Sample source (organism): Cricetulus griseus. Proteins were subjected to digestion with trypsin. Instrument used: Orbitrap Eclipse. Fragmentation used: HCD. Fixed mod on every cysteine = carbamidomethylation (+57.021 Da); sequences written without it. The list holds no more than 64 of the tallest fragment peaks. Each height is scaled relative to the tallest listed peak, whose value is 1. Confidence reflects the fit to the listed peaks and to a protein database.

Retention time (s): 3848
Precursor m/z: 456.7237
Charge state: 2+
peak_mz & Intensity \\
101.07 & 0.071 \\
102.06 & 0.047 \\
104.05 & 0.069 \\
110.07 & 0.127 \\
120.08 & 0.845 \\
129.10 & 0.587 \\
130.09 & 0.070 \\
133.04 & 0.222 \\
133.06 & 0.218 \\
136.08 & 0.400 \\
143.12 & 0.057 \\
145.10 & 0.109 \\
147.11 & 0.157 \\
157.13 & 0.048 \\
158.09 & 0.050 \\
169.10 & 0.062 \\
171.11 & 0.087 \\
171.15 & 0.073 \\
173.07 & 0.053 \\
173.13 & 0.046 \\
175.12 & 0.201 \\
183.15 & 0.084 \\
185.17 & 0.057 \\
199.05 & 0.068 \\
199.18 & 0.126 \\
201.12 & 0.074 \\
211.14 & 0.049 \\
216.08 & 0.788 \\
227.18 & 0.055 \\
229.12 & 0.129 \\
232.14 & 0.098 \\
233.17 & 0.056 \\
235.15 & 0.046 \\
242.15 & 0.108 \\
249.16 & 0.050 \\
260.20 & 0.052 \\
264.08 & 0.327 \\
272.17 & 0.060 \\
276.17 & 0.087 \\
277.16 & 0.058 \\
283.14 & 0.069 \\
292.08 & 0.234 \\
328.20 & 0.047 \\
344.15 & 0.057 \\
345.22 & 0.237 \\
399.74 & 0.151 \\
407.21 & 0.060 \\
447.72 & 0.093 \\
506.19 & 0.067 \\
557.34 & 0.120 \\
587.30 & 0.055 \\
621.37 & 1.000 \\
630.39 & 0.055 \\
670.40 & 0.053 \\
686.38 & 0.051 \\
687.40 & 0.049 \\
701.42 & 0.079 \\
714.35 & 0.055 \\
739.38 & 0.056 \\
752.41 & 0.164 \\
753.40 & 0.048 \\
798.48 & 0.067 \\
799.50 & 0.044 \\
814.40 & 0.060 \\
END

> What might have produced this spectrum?
CMYLIGR - high, 98%

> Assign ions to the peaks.
y1 at 175.12, y2 at 232.14, y3 at 345.22, y5 at 621.37, y6 at 752.41, b2 at 292.08, y1-17 at 158.09, y3-17 at 328.20, a1 at 133.04, a2 at 264.08, p-18(2+) at 447.72, imm M at 104.05, imm Y at 136.08

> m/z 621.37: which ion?
m/z 621.37 is identified as y5, representing the last 5 residues (YLIGR), charge 1+.

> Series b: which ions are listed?
b2.

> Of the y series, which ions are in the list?
y1, y2, y3, y5 and y6.